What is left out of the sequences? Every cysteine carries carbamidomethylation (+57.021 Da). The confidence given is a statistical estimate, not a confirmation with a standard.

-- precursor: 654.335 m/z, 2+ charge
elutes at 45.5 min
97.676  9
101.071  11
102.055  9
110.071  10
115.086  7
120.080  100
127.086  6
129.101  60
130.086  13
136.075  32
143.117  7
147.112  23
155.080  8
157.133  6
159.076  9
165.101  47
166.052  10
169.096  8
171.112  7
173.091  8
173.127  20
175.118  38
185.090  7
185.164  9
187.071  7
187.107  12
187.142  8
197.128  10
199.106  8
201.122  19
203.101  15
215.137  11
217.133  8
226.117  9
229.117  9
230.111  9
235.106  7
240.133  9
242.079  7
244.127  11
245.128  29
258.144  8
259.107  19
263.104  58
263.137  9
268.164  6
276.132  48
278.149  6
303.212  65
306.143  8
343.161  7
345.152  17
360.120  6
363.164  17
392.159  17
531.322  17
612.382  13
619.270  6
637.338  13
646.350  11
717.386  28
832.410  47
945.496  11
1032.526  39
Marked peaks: 120.080 F immonium, 303.212 y2, 276.132 b2, 832.410 y7, 1032.526 y9, 175.118 y1, 717.386 y6, 173.127 int(SL-CO), 259.107 b2-NH3, 201.122 int(SL), 363.164 b3, 345.152 b3-H2O, 531.322 y4, 945.496 y8, 244.127 int(N(deam)K), 646.350 y5, 101.071 Q immonium, 229.117 int(LN(deam)), 159.076 int(N(deam)A-CO), 187.071 int(N(deam)A)
Best hit: FQSLN(deam)ADIN(deam)KR, secure
Modifications: deamidation on N5 and deamidation on N9
Formula: C56H90N16O20
Intensity explained: 48%
From protein: Leukocyte elastase inhibitor (SERPINB1, P30740)
Species: Homo sapiens
Measured neutral mass: 1306.655 Da

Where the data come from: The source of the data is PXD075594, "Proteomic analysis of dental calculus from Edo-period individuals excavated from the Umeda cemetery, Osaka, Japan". The sample was prepared from Homo sapiens. Palaeoproteomic analysis of dental calculus from premodern commoners buried in an urban cemetery, used to identify dietary proteins and assess the accessibility of food items. Calculus from each individual was extracted separately, and EDTA and pellet fractions were analysed by LC-MS/MS alongside bone collagen stable isotope analysis. Sample details: material: dental calculus (archaeological). Proteolytic enzyme: trypsin. Instrument: Q Exactive Plus, HCD.